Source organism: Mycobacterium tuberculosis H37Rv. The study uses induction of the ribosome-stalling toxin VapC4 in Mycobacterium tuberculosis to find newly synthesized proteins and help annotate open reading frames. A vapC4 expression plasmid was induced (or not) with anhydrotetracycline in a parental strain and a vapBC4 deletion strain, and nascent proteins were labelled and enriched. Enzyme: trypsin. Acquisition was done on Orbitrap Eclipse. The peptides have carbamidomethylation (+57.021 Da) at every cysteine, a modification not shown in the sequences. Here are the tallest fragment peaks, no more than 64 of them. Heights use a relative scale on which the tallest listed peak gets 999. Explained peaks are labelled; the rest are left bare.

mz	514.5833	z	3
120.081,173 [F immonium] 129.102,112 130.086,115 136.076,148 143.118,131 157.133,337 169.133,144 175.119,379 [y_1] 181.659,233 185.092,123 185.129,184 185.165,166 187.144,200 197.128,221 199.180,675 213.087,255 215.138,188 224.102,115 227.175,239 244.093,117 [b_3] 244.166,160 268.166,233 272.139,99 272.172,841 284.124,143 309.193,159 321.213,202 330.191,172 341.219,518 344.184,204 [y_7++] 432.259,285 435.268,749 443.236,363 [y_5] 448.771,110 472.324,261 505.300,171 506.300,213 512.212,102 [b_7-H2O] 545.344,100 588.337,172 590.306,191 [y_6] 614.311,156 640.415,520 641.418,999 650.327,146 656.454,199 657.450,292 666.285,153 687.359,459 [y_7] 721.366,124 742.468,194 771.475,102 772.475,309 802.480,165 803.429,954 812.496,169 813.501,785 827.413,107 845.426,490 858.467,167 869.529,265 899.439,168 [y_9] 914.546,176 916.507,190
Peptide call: DGAGAGTIPDPFGGPGR
Confidence: 0.90
Modifications: none
Chemical formula: C66H100N20O23
Precursor error: +0.7 ppm
Intensity explained: 13%
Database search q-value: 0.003
Protein: Catalase-peroxidase (katG, P9WIE5)
Taxon: Mycobacterium tuberculosis
Measured neutral mass: 1540.728 Da
Residues whose order the peaks leave open: D1-A3, G4-I8, P9-D10, G13-G16